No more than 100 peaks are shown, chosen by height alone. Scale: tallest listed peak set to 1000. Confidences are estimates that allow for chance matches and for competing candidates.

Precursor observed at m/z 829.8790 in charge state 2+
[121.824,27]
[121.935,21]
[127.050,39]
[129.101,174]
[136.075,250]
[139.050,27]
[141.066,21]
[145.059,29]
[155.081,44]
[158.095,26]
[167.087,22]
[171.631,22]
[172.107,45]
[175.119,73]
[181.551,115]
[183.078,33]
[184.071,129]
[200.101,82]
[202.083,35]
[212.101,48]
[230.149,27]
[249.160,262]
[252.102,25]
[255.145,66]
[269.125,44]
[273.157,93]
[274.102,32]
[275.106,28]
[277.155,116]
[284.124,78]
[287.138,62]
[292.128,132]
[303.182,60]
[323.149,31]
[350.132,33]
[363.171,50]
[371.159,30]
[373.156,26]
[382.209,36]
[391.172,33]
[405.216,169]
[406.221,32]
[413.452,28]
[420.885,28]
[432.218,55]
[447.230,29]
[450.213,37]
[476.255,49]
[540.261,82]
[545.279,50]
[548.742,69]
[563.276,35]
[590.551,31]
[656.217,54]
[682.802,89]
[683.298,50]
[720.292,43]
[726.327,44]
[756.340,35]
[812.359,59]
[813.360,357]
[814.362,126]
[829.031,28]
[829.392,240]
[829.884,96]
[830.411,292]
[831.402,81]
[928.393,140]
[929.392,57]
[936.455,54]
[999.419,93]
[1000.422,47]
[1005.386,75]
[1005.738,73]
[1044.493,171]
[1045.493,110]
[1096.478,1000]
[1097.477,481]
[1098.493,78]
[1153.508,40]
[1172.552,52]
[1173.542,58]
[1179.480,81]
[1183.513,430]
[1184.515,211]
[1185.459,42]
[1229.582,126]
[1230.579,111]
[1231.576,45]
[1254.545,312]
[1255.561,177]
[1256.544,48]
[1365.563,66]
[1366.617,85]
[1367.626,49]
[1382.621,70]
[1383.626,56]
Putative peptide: LYQASPADSGEYVCR (secure)
Modified residues: none
Matched intensity: 57%
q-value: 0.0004
Species: Homo sapiens
Precursor neutral mass: 1657.743 Da
Residues whose order the peaks leave open: L1-Y2, G10-E11, Y12-C14
Peaks accounted for: 136.075 is Imm-Y; 158.095 is y1-NH3; 175.119 is y1; 249.160 is a2; 269.125 is internal QAS-H2O; 277.155 is b2; 284.124 is internal PAD; 287.138 is internal QAS; 292.128 is internal YQ; 371.159 is internal SPAD; 405.216 is b3; 406.221 is b3 M+1; 476.255 is b4; 540.261 is y4; 545.279 is b5-H2O; 548.742 is y10^2; 563.276 is b5; 682.802 is y13-H2O^2; 683.298 is y13-H2O^2 M+1; 726.327 is y6; 813.360 is y7; 814.362 is y7 M+1; 829.884 is precursor^2; 928.393 is y8; 929.392 is y8 M+1; 999.419 is y9; 1000.422 is y9 M+1; 1096.478 is y10; 1097.477 is y10 M+1; 1183.513 is y11; 1184.515 is y11 M+1; 1254.545 is y12; 1365.563 is y13-NH3; 1382.621 is y13; 1383.626 is y13 M+1

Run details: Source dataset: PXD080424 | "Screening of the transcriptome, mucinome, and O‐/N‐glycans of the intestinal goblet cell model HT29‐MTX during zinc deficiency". The sample analysed here came from Homo sapiens. The digest was prepared with trypsin. Fragmentation was carried out by HCD, with Orbitrap Eclipse as the instrument.